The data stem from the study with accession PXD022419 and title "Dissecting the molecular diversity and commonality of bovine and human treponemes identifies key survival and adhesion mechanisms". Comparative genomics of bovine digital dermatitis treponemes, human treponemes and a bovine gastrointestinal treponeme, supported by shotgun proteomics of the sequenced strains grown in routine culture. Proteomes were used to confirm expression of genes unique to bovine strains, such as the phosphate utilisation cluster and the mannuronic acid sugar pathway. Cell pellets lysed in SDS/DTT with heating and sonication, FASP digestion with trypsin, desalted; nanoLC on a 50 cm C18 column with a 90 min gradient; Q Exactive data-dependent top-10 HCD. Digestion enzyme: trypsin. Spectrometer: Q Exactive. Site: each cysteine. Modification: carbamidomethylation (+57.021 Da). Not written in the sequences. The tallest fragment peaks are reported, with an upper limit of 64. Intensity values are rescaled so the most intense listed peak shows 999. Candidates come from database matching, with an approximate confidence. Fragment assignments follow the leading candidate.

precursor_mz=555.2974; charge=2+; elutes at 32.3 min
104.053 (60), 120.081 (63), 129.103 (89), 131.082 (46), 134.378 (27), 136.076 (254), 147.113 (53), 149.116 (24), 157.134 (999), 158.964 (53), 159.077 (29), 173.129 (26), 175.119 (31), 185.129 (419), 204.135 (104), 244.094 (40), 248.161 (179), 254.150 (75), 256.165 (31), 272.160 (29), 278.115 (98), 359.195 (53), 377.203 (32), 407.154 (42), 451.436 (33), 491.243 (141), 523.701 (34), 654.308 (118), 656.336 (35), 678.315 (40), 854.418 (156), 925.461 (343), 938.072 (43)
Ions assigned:
y1 +K: 147.11
y2 +T: 248.16
y3 +E: 377.20
y4 +N: 491.24
y5 +Y: 654.31
y7 +SL: 854.42
y8 +A: 925.46
b2 +AI: 185.13
b3 +A: 256.17
y1-H2O: 129.10
y3-H2O: 359.20
a2: 157.13
internal AS-CO: 131.08
internal AS: 159.08
internal NE: 244.09
internal IAS-H2O: 254.15
internal IAS: 272.16
internal YN: 278.12
internal YNE: 407.15
Imm-Y: 136.08
Rank 1: AIASLYNETK
Estimated probability: 99%
Other possibilities: none found
Mods: none
Elemental formula: C49H80N12O17
Precursor error: +3.4 ppm
Backbone bonds with an ion: 7 of 9
From protein: Iron-containing alcohol dehydrogenase (TPE_0507, S5ZY94)
Residues whose order the peaks leave open: A1-I2, S4-L5